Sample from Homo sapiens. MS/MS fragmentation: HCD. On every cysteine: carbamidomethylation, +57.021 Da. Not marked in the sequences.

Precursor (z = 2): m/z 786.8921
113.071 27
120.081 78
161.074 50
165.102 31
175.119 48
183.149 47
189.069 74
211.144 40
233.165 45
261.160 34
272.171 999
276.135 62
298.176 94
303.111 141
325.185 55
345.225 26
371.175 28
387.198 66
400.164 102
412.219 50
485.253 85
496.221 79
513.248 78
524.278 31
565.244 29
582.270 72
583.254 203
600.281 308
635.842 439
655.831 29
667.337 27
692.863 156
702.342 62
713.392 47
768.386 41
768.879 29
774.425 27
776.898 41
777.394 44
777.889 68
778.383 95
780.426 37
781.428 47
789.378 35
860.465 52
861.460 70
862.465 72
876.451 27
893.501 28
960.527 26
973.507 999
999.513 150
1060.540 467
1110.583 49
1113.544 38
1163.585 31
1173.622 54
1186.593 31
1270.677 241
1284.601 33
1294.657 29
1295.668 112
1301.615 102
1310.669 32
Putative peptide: GMNPLSPYLNVDPR (prob. 0.99)
Molecular formula: C69H109N19O21S
Calculated mass: 1571.7766 Da
Mass error: -4.4 ppm
Explained intensity: 79%
Organism: Homo sapiens
Measured neutral mass: 1571.770 Da
Stretches of unproven order: G1-M2, L9-V11
Peaks accounted for: 161.074 (a2); 175.119 (y1); 183.149 (int. PL-28); 189.069 (b2); 211.144 (int. PL); 272.171 (y2); 298.176 (int. PLS); 303.111 (b3); 325.185 (int. NPL); 387.198 (y3); 400.164 (b4); 412.219 (int. NPLS); 485.253 (a5); 496.221 (b5-17); 513.248 (b5); 582.270 (b6-18); 583.254 (b6-17); 600.281 (b6); 635.842 (y11^2+); 692.863 (y12^2+); 702.342 (int. PYLNVD); 713.392 (y6); 777.889 (precursor-18^2+); 778.383 (precursor-17^2+); 876.451 (y7); 973.507 (y8); 1060.540 (y9); 1173.622 (y10); 1186.593 (b11); 1270.677 (y11); 1284.601 (b12-17); 1301.615 (b12)